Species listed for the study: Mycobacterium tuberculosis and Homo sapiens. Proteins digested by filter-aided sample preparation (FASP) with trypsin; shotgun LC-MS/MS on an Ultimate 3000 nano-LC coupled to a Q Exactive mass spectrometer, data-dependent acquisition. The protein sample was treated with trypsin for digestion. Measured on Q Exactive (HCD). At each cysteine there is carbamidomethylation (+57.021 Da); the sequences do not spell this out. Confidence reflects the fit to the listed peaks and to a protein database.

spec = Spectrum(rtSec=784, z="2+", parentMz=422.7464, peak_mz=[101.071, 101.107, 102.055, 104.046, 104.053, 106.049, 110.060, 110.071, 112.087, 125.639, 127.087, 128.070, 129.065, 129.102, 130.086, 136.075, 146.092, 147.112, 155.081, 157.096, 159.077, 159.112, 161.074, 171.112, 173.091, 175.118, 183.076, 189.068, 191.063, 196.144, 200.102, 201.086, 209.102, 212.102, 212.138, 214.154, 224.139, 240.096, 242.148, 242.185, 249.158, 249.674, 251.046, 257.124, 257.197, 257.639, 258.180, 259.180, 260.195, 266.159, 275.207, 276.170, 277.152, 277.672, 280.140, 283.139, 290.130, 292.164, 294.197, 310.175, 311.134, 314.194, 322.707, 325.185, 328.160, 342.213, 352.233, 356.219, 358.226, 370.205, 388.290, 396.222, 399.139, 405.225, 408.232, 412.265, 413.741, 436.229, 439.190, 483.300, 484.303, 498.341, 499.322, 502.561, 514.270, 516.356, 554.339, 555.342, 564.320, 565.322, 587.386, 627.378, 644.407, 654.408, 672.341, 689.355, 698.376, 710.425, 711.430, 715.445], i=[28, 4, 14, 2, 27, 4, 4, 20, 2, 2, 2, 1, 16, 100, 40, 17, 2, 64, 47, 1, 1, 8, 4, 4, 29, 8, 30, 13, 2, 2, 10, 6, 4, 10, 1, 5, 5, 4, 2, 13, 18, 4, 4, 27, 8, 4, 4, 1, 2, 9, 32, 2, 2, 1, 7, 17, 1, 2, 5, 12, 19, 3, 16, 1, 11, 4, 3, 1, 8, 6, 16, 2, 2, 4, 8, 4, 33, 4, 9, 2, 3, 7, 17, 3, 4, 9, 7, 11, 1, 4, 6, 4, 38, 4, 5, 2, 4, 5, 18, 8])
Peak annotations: y1 +K (147.112); y2 +K (275.207); y3 +L (388.290); y5 +AQ (587.386); y5(2+) (294.197); y6 +G (644.407); y6(2+) (322.707); y7 +A (715.445); y7(2+) (358.226); b2 +EA (201.086); b7 (698.376); y1-H2O (129.102); y1-NH3 (130.086); y2-H2O (257.197); y2-NH3 (258.180); y4-H2O (498.341); y4-NH3 (499.322); y6-NH3 (627.378); y6-NH3(2+) (314.194); b2-H2O (183.076); b3-H2O (240.096); b4-H2O (311.134); b5-H2O (439.190); a1 (102.055); a2 (173.091); p-H2O(2+) (413.741); internal AG (129.065); internal AQ (200.102); internal QL-CO (214.154); internal QL (242.148); internal LK (242.185); internal GAQ (257.124); internal AGAQ (328.160); internal GAQL (370.205); Imm-Q (101.071); Imm-K (101.107)
Interpretation: EAGAQLKK
Confidence: 99%
Modifications: none
Monoisotopic mass: 843.4814 Da
Intensity explained: 62%
Bonds covered: 6 of 7
Protein: Uteroglobin (SCGB1A1, P11684)
Residues whose order the peaks leave open: A4-Q5
Probably mixed in: MGVAAHKK/2 at m/z 421.24, with b2 (189.068); y3 (412.265); y4 (483.300); y5 (554.339); y7 (710.425)